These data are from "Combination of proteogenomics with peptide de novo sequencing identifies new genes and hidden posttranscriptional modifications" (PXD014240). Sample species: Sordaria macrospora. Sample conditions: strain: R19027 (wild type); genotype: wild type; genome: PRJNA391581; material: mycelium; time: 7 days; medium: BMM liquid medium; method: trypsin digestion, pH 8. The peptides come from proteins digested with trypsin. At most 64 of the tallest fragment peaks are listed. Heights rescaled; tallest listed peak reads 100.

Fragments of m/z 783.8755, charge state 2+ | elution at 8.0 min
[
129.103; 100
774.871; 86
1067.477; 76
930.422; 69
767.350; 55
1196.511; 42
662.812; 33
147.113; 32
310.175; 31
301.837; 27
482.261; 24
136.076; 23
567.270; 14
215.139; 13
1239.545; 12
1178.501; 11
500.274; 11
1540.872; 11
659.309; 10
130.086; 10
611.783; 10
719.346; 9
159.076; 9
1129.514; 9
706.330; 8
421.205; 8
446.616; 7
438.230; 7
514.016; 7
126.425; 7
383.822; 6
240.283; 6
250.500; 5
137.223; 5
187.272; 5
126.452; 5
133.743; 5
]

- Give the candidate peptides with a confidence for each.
  1. ELKEHYAEEQYK 99%

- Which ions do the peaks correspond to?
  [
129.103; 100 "y1-18"
774.871; 86 "precursor-18^2"
1067.477; 76 "y8"
930.422; 69 "y7"
767.350; 55 "y6"
1196.511; 42 "y9"
662.812; 33 "y10^2"
147.113; 32 "y1"
310.175; 31 "y2"
301.837; 27 "?"
482.261; 24 "b4-18"
136.076; 23 "Y immonium"
567.270; 14 "y4"
215.139; 13 "a2"
1239.545; 12 "b10-18"
1178.501; 11 "y9-18"
500.274; 11 "b4"
1540.872; 11 "?"
659.309; 10 "?"
130.086; 10 "y1-17"
611.783; 10 "?"
719.346; 9 "y11^2"
159.076; 9 "?"
1129.514; 9 "b9"
706.330; 8 "?"
421.205; 8 "y3-17"
446.616; 7 "?"
438.230; 7 "y3"
514.016; 7 "?"
126.425; 7 "?"
383.822; 6 "?"
240.283; 6 "?"
250.500; 5 "?"
137.223; 5 "?"
187.272; 5 "?"
126.452; 5 "?"
133.743; 5 "?"
]